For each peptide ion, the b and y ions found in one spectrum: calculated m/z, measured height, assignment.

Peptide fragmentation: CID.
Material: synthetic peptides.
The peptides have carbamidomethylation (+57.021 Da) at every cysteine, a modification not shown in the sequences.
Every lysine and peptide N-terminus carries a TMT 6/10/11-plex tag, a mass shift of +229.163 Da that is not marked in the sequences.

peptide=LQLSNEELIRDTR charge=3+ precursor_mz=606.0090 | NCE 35
276.167 23 y(2)
343.254 4 b(1)
387.235 5 y(6)^2+
391.194 2 y(3)
451.756 8 y(7)^2+
471.313 3 b(2)
547.295 1 y(4)
573.299 5 y(9)^2+
584.397 11 b(3)
671.429 2 b(4)
673.357 2 y(11)^2+
713.417 3 b(10)^2+
737.386 3 y(12)^2+
770.930 100 b(11)^2+
785.472 3 b(5)
821.454 4 b(12)^2+
914.514 4 b(6)
1043.557 3 b(7)

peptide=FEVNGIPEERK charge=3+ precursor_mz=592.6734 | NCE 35
188.642 5 y(1)^2+
266.692 41 y(2)^2+
331.213 100 y(3)^2+
376.276 38 y(1)
377.239 26 b(1)
444.261 49 y(5)^2+
500.803 5 y(6)^2+
506.281 51 b(2)
529.314 31 y(7)^2+
532.377 5 y(2)
586.335 18 y(8)^2+
605.350 15 b(3)
635.869 69 y(9)^2+
661.419 8 y(3)
700.391 51 y(10)^2+
719.393 13 b(4)
776.414 74 b(5)
887.515 38 y(5)
889.498 64 b(6)
1115.593 28 b(8)
1171.663 3 y(8)
1244.636 8 b(9)

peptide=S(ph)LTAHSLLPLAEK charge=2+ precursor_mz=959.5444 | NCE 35
376.276 43 y(1)
397.169 4 b(1)
505.318 16 y(2)
506.834 4 y(7)^2+
566.802 2 b(8)^2+
576.355 16 y(3)
611.300 1 b(3)
615.328 3 b(9)^2+
618.879 1 y(9)^2+
671.870 6 b(10)^2+
682.337 4 b(4)
689.440 13 y(4)
704.922 5 y(11)^2+
707.389 2 b(11)^2+
761.464 2 y(12)^2+
771.910 21 b(12)^2+
786.492 100 y(5)
819.396 13 b(5)
899.576 30 y(6)
906.428 8 b(6)
1012.660 15 y(7)
1019.512 5 b(7)
1099.692 25 y(8)
1132.596 27 b(8)
1229.649 2 b(9)
1236.751 25 y(9)
1307.788 10 y(10)
1342.733 5 b(10)
1408.836 7 y(11)
1413.770 3 b(11)
1521.920 4 y(12)
1542.813 11 b(12)